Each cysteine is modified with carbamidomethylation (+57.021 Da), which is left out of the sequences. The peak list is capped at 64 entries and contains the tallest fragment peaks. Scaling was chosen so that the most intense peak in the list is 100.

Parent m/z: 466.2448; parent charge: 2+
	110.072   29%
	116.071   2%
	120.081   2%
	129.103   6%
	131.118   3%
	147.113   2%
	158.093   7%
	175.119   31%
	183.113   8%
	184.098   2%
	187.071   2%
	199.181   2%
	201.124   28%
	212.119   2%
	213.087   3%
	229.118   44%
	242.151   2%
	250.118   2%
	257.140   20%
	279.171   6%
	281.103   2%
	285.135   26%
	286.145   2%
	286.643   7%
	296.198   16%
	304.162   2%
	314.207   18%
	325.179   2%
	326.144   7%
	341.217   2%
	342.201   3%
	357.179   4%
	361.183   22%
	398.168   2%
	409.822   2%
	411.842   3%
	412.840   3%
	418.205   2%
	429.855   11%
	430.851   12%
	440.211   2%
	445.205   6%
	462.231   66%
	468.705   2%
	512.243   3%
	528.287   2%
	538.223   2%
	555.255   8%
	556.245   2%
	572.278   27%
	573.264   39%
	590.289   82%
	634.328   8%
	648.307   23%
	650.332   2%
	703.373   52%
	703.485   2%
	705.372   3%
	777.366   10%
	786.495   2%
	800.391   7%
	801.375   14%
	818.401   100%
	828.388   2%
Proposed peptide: LN(+0.98)LQTGER
Match confidence: high
Also possible: none close
Monoisotopic mass: 930.4771 Da
Precursor error: -2.2 ppm
Share of listed intensity explained: 69%
Backbone bonds with an ion: 7 of 7
Species: Homo sapiens
Order not fixed by the main ion series: none
Assignments: y7 = 818.40 | y5 = 590.29 | y4 = 462.23 | y6 = 703.37 | b2 = 229.12 | y5-NH3 = 573.26 | y1 = 175.12 | a2 = 201.12 | y5-H2O = 572.28 | y3 = 361.18 | a3 = 314.21 | y7-NH3 = 801.38 | y5-H2O++ = 286.64 | y1-NH3 = 158.09 | y7-H2O = 800.39 | y4-NH3 = 445.21 | int(N(+0.98)LQ) = 357.18 | b3 = 342.20 | int(LQ) = 242.15 | y2 = 304.16 | int(GE) = 187.07 | b3-NH3 = 325.18

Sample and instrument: Species sampled: Homo sapiens. For digestion, trypsin was used. Peptides were fragmented with HCD.